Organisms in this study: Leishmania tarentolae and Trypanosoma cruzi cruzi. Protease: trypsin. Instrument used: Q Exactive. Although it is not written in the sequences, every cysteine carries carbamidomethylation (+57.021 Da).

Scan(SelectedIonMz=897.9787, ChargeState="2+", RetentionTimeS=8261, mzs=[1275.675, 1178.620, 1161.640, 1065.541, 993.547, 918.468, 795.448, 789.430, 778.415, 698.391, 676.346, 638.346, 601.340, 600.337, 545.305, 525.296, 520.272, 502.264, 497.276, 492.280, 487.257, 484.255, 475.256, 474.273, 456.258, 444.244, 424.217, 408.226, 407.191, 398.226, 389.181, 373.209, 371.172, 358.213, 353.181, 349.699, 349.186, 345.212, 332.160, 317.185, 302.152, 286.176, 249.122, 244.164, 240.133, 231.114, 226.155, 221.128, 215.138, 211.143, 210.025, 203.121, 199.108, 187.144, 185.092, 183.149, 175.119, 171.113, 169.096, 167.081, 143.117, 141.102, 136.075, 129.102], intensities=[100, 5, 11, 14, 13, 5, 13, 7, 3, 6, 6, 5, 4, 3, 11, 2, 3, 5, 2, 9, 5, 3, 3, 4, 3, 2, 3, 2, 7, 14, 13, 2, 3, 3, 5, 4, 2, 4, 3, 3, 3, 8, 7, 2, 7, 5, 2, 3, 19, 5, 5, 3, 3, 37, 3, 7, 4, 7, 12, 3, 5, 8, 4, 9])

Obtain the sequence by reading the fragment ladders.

The neutral mass is 1793.943 Da for the 2+ precursor at m/z 897.9787.

From the C-terminus, the y series, with water plus one proton (19.018) as its origin:
y1 175.119: +156.101 = R
y3 349.186: +174.067 = possibly S + S
y5 545.305: +196.119 = possibly P + V
y6 676.346: +131.041 = M
y7 789.430: +113.084 = L/I
y8 918.468: +129.038 = E
y9 1065.541: +147.073 = F
y10 1178.620: +113.079 = L/I
y11 1275.675: +97.055 = P
The gap from the last y ion to the whole peptide (MH+) is 519.28, which corresponds to residues left unassigned

b series read N-terminus first; origin at a proton (1.007):
b2 249.122: +248.115 = possibly F + T
b4 407.191: +158.069 = possibly A + S, or G + T
b5 520.272: +113.081 = L/I

So far the sequence reads [248.115 Da][158.069 Da]LPLFELM[196.119 Da][174.067 Da]R, with masses in place of the unread parts. Any L could be I.

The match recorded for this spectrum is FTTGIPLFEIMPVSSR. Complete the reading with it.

Gap 248.115 -> FT (248.116)
Gap 158.069 -> TG (158.069)
Gap 196.119 -> PV (196.121)
Gap 174.067 -> SS (174.064)
Whole peptide: calculated 1793.939 Da, measured 1793.943.

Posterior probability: 99%
Annotated peaks: 175.119 y1, 349.186 y3, 545.305 y5, 676.346 y6, 789.430 y7, 918.468 y8, 1065.541 y9, 1178.620 y10, 1275.675 y11, 638.346 y11++, 249.122 b2, 407.191 b4, 520.272 b5, 231.114 b2-H2O, 332.160 b3-H2O, 389.181 b4-H2O, 502.264 b5-H2O, 221.128 a2, 492.280 a5, 143.117 int(GI-CO), 171.113 int(GI), 183.149 int(IP-CO), 211.143 int(IP), 358.213 int(PLF), 373.209 int(TTGI), 487.257 int(PLFE), 600.337 int(PLFEI)